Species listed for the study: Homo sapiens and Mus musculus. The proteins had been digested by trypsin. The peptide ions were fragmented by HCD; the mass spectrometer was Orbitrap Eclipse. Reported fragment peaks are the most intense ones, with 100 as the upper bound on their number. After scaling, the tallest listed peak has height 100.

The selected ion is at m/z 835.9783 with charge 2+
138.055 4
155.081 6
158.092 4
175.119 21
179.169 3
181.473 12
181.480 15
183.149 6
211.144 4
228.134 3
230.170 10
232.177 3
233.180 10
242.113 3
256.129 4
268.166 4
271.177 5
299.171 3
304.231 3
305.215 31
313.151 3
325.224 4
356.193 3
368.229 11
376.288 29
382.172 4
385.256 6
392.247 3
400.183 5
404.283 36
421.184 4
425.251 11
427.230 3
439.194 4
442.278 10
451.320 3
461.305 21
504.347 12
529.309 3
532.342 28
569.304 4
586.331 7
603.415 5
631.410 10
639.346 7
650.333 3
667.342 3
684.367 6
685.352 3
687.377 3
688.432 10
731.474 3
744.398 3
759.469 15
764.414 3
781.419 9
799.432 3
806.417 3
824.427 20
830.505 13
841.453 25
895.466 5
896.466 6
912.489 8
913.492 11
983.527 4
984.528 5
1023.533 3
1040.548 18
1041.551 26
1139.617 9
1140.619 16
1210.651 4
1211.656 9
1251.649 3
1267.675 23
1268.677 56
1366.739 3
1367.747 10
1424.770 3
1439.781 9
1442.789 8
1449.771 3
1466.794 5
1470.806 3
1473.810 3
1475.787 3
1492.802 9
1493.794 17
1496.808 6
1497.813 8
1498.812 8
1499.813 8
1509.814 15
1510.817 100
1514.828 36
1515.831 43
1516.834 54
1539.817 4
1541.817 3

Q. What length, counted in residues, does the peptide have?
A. Number of residues: 16.

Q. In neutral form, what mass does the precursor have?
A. Neutral mass: 1669.942 Da; formula: (m/z − 1.00728) × 2.

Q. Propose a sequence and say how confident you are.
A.
  (+304.21)-VGAVGAAPGTGSGPLR (99%)

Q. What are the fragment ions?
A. b1 at 404.283 | whole tag at 305.215 | a1 at 376.288 | b3 at 532.342 | y9 at 841.453 | y15 at 1267.675 | y1 at 175.119 | b2 at 461.305 | y9-NH3 at 824.427 | y12 at 1040.548 | b6 at 759.469 | b7 at 830.505 | a3 at 504.347 | y4-NH3 at 425.251 | y3-NH3 at 368.229 | y4 at 442.278 | b5 at 688.432 | b4 at 631.410 | y13 at 1139.617 | y10 at 912.489 | y6 at 586.331 | y3 at 385.256 | y10-NH3 isotope at 896.466 | PG internal at 155.081 | PL-CO internal at 183.149 | y10-NH3 at 895.466 | y2-NH3 at 271.177 | a4 at 603.415 | PGTGS internal at 400.183 | y6-NH3 at 569.304 | y1-NH3 at 158.092 | y14 at 1210.651 | PGT internal at 256.129 | PL internal at 211.144 | GPL internal at 268.166 | y11 at 983.527 | y7 at 687.377 | PGTG internal at 313.151 | GAV internal at 228.134 | a6 at 731.474 | y5 at 529.309 | AVGA internal at 299.171 | SGP internal at 242.113 | y8 at 744.398

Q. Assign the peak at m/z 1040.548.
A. The identity of the m/z 1040.548 peak is y12: the last 12 residues (GAAPGTGSGPLR), charge 1+.

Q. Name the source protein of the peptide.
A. E3 ubiquitin-protein ligase HECTD3 (Hectd3, Q3U487, Mus musculus), residues 75 to 90.

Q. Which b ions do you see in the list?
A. b1, b2, b3, b4, b5, b6 and b7.

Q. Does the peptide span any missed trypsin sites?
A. No missed cleavages.